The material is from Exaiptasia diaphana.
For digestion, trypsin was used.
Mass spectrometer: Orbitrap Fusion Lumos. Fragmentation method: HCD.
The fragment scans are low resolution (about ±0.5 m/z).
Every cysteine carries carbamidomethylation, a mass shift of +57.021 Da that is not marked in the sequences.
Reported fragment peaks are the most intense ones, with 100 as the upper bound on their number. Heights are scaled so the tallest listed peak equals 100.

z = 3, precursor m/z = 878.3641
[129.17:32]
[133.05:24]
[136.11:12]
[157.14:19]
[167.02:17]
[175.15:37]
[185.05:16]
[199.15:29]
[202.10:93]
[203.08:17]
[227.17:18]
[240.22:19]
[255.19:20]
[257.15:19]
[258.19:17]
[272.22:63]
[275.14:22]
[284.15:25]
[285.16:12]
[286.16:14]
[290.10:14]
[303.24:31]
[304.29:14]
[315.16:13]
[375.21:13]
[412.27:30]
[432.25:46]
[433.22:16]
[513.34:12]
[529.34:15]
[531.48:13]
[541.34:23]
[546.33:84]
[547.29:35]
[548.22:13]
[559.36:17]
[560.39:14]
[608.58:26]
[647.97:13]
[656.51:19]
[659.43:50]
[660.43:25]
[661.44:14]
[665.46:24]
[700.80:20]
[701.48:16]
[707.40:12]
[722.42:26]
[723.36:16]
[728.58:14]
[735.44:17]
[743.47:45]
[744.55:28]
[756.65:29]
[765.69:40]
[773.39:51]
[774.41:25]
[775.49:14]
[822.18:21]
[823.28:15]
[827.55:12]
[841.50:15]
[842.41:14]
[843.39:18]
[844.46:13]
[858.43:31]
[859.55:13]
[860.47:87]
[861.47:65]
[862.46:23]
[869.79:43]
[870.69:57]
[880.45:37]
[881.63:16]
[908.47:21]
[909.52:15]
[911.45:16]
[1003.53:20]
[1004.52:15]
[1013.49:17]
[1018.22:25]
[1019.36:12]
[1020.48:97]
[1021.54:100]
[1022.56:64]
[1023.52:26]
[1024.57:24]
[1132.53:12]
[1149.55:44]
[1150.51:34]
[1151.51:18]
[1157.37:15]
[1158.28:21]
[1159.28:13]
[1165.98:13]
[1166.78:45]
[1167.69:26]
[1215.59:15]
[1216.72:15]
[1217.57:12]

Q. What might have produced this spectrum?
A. SNTPGEKFYGENCECSNINCPR
Confidence: 99%

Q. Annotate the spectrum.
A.
136.11: imm(Y)
157.14: y1-H2O
175.15: y1
202.10: b2
255.19: y2-NH3
272.22: y2
275.14: a3
286.16: b3-NH3
303.24: b3
432.25: y3
433.22: y3 M+1
541.34: b10^2
546.33: y4
547.29: y4 M+1
659.43: y5
660.43: y5 M+1
773.39: y6
774.41: y6 M+1
860.47: y7
1020.48: y8
1132.53: y9-NH3
1149.55: y9
1150.51: y9 M+1
1165.98: y19^2
1216.72: y20^2

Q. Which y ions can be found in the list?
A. y1, y2, y3, y4, y5, y6, y7, y8, y9, y19 and y20.

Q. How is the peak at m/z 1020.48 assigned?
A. For m/z 1020.48, the assignment is y8: the last 8 residues (CSNINCPR), charge 1+.

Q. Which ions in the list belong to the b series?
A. b2, b3 and b10.